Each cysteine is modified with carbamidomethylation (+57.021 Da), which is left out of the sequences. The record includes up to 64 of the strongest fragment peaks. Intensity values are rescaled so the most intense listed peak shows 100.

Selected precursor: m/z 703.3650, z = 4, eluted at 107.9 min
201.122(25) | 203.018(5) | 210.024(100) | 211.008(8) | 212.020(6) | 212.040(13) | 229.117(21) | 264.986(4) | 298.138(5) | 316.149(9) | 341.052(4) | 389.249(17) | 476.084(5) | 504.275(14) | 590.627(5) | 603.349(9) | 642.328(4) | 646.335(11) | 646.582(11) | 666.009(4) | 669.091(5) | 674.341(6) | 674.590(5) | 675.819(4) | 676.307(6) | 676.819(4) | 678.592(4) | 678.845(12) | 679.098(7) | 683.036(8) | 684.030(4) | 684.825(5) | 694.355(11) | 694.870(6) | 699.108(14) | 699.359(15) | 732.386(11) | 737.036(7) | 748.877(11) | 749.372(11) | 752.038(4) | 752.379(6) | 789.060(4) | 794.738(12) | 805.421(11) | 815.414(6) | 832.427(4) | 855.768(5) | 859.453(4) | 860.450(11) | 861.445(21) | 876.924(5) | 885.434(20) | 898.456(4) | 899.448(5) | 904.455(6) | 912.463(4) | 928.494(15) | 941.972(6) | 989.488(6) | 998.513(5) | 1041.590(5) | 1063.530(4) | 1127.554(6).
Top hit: VESLKEELICLKQNHEQEVN[+0.9840]TLR (prob. 0.50) / VESLKEELLCLKQNHEQEVN[+0.9840]TLR (prob. 0.50)
I/L variants: identical fragment masses.
Precursor neutral mass: 2809.431 Da
Marked peaks (top candidate):
y3: 389.249
y4: 504.275
y5: 603.349
y6: 732.386
y7: 860.450
y8: 989.488
y11++: 684.825
y12++: 748.877
y13++: 805.421
y14++: 885.434
y14+++: 590.627
y15++: 941.972
y16++: 998.513
y16+++: 666.009
y18++: 1127.554
y18+++: 752.038
y19+++: 794.738
y20+++: 832.427
y21+++: 861.445
y21++++: 646.335
y22+++: 904.455
y22++++: 678.592
b2: 229.117
b3: 316.149
b7: 815.414
b8: 928.494
b9: 1041.590
y11-H2O++: 675.819
y11-NH3++: 676.307
y14-NH3++: 876.924
b3-H2O: 298.138
a2: 201.122
p-NH3++++: 699.108
y21++++ M+1: 646.582
y22++++ M+1: 678.845
y22++++ M+2: 679.098
p-NH3++++ M+1: 699.359
y12++ M+1: 749.372
y18+++ M+1: 752.379

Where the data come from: Organisms in this study: Homo sapiens and Mus musculus. Digestion enzyme: trypsin. Analysis was carried out on Q Exactive.